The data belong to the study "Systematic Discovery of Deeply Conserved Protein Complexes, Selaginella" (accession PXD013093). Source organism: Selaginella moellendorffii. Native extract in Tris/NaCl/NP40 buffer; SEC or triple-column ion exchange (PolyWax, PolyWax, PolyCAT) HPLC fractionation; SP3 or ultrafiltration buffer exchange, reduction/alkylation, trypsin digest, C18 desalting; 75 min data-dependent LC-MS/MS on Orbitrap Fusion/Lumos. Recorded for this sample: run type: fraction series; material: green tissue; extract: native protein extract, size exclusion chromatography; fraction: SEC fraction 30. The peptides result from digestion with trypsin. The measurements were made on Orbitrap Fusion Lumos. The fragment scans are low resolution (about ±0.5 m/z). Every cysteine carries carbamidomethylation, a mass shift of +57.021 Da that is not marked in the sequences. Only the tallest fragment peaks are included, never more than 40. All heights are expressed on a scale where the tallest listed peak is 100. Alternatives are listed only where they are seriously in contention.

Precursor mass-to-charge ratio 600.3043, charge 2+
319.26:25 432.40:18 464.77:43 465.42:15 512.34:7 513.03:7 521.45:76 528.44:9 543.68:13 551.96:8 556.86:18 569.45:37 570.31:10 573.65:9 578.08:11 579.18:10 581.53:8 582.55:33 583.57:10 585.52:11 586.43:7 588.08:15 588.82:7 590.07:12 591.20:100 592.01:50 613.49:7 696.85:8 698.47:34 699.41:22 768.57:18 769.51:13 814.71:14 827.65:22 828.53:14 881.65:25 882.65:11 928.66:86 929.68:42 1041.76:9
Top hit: SAITEEHIGSR, 0.99
Cleavages seen: 8 of 10
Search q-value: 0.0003
From protein: Lipoxygenase (SELMODRAFT_446634, D8ST60)
Observed mass: 1198.594 Da
Residues the ladder does not order: G9-R11
Ions assigned: parent-H2O++ (591.20), y8 (928.66), y9++ (521.45), y8++ (464.77), y8 iso1 (929.68), y5 (569.45), y6 (698.47), b8 (881.65), y3 (319.26), y7 (827.65), b7 (768.57), y4 (432.40), y10++ (556.86), y7 iso1 (828.53), b8 iso1 (882.65), y5 iso1 (570.31), y9 (1041.76), y9-H2O++ (512.34), b6-H2O (613.49)